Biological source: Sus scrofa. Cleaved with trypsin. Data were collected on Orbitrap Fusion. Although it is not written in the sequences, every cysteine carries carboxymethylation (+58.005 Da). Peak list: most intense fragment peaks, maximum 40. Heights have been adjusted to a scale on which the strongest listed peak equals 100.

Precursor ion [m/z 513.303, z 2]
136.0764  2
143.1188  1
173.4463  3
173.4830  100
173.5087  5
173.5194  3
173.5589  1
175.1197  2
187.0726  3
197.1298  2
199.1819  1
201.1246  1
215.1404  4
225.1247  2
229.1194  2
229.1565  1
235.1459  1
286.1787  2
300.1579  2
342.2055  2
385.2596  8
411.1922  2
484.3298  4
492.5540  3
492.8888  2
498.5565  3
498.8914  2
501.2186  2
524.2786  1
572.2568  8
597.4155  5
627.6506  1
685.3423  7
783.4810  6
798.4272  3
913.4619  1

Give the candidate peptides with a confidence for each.
ELGELVPLR
How sure: 99%

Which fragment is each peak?
175.1197 y1, 215.1404 a2, 225.1247 b2-H2O, 300.1579 b3, 385.2596 y3, 411.1922 b4-H2O, 484.3298 y4, 524.2786 b5-H2O, 597.4155 y5, 783.4810 y7

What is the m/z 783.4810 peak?
m/z 783.4810 = y7; the last 7 residues (GELVPLR), charge 1+.

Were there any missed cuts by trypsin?
No, none.